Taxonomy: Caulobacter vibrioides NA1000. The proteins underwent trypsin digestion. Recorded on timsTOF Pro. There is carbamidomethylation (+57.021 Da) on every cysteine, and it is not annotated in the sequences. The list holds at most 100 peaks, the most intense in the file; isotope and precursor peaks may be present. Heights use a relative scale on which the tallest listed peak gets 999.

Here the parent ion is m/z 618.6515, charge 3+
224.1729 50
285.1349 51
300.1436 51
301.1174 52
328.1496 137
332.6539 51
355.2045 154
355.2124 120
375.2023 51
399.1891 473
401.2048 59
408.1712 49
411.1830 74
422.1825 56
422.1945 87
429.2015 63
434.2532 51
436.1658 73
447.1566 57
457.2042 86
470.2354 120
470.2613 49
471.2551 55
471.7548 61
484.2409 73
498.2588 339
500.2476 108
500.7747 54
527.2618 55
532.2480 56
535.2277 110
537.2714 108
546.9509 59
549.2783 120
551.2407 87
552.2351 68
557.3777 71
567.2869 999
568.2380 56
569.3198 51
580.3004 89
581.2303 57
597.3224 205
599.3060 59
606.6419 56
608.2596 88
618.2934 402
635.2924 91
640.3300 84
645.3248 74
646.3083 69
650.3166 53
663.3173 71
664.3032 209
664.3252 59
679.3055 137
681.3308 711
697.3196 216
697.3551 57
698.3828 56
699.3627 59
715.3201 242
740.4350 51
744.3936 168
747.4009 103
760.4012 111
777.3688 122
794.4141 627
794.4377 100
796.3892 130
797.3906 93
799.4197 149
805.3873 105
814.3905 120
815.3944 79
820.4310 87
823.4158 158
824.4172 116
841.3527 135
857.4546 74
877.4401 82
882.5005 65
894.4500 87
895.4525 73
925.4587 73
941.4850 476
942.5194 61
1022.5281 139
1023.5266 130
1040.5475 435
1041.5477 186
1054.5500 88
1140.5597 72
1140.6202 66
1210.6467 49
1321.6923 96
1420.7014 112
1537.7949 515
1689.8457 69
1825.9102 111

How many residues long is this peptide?
18 amino acid residues.

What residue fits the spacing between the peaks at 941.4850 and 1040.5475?
The gap equals 99.0625 and corresponds to valine (V), which has a residue mass of 99.0684.

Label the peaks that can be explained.
355.2124 y3 +HAK; 470.2354 y4 +D; 567.2869 y5 +P; 681.3308 y6 +N; 794.4141 y7 +L; 941.4850 y8 +F; 1040.5475 y9 +V; 1210.6467 y11 +AV; 1537.7949 y14 +PTE; 546.9509 y15^3+ +T; 715.3201 b8; 814.3905 b9 +V; 549.2783 y5-H2O; 663.3173 y6-H2O; 664.3032 y6-NH3; 332.6539 y6-NH3^2+; 1022.5281 y9-H2O; 597.3224 y11-NH3^2+; 1321.6923 y12-H2O; 760.4012 y14-H2O^2+; 697.3196 b8-H2O; 796.3892 b9-H2O; 328.1496 PTE internal; 375.2023 FLN internal; 399.1891 PTEA internal; 401.2048 TEAV internal; 664.3252 y6-H2O isotope; 797.3906 b9-H2O isotope; 815.3944 b9 isotope; 1023.5266 y9-H2O isotope; 1041.5477 y9 isotope

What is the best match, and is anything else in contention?
AGSTPTEAVVFLNPDHAK
Match probability: 99%